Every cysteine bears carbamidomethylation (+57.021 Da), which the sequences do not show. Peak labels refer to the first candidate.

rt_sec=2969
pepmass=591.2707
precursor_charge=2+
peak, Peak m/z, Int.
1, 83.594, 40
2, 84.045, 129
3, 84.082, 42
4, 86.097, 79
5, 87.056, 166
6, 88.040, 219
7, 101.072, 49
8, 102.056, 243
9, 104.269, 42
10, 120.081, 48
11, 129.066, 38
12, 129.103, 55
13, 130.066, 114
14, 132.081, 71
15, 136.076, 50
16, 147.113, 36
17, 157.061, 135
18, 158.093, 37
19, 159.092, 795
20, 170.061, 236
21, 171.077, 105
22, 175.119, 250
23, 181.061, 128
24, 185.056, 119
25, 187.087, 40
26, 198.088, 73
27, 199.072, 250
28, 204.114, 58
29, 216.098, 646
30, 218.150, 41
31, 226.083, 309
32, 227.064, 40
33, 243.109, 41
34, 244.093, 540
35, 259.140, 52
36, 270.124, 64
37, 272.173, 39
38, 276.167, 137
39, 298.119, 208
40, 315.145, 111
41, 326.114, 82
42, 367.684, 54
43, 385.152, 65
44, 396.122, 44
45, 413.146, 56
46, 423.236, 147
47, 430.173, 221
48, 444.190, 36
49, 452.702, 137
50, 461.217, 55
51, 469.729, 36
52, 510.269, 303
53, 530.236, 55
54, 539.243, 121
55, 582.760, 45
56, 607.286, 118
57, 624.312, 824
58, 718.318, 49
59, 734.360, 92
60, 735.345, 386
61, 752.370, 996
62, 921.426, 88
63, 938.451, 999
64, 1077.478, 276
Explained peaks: 84.05 = Imm-E-H2O, 87.06 = a1, 101.07 = Imm-Q, 102.06 = Imm-E, 120.08 = Imm-F, 158.09 = y1-NH3, 159.09 = Imm-W, 175.12 = y1, 216.10 = a2, 226.08 = b2-H2O, 227.06 = b2-NH3, 243.11 = internal-QN, 244.09 = b2, 259.14 = y2-NH3, 276.17 = y2, 315.15 = internal-WQ, 367.68 = y6-H2O 2+, 413.15 = b3-NH3, 423.24 = y3, 430.17 = b3, 444.19 = internal-EWQ, 461.22 = y7-NH3 2+, 469.73 = y7 2+, 510.27 = y4, 582.76 = precursor-NH3 2+, 607.29 = y5-NH3, 624.31 = y5, 734.36 = y6-H2O, 735.35 = y6-NH3, 752.37 = y6, 921.43 = y7-NH3, 938.45 = y7
Hits:
  NEWQNSFTR | 0.99
Elemental formula: C51H72N16O17; Mass error: +0.6 ppm; Explained intensity: 72%; Cleavages seen: 7 of 8; From protein: Uncharacterized protein (PBR_2486, D8DZC6); Organism: Segatella baroniae; Measured neutral mass: 1180.527 Da; Order not shown by the fragments: N1-E2

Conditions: Sampled organism(s): Segatella baroniae B14. Experimental condition: strain: B14; material: cells; medium: M2-B. Digestion protease: trypsin. Data were collected with HCD fragmentation on Q Exactive HF.